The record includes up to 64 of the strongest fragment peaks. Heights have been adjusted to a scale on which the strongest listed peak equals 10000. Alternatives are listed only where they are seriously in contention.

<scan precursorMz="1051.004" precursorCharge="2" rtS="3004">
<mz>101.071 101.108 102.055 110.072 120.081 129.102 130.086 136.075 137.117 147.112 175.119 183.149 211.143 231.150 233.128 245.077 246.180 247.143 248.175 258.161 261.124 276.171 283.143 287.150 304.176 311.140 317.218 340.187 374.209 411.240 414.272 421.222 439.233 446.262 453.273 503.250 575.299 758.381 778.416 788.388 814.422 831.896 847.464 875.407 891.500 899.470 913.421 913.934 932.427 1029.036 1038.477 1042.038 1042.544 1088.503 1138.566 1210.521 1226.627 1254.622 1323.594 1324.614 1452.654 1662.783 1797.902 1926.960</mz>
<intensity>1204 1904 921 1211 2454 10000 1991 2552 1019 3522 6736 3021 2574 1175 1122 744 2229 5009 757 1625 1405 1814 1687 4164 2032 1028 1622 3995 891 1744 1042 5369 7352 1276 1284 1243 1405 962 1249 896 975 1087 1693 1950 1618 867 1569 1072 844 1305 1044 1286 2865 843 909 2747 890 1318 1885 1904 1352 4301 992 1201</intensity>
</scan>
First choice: KFYPLEID[+57.0215]YGQDEEAVK [very low, 35%]; something else [moderate, 65%]
Peak assignments:
y1 147.112
y2 246.180
y3 317.218
y4 446.262
y5 575.299
y8 875.407
y9 1038.477
y10 1210.521
y11 1323.594
y12 1452.654
y14 1662.783
y14 2+ 831.896
y15 2+ 913.421
b2 276.171
b3 439.233
b6 778.416
b7 891.500
b9 1226.627
y1-H2O 129.102
y1-NH3 130.086
b2-H2O 258.161
b3-H2O 421.222
a1 101.108
a2 248.175
a3 411.240
internal PL-CO 183.149
internal PL 211.143
internal YP-CO 233.128
internal DE 245.077
internal YP 261.124
internal FY-CO 283.143
internal FY 311.140
internal PLE 340.187
internal YPL 374.209
internal PLEI 453.273
internal YPLE 503.250
imm Q 101.071
imm E 102.055
imm F 120.081
imm Y 136.075

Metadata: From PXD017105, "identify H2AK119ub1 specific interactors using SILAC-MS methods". Derived from Homo sapiens. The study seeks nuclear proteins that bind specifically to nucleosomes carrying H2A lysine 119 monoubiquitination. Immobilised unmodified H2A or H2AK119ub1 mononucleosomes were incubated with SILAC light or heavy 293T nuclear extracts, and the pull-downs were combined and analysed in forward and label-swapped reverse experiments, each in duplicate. The sample: strain: HEK293T; material: nuclear extract pull-down; extract: mononucleosome pull-down, in-gel digest; bait: H2AK119ub1 mononucleosome and unmodified H2A mononucleosome mixed. The proteins underwent trypsin digestion. Peptides were fragmented with HCD and the spectra were recorded on Q Exactive.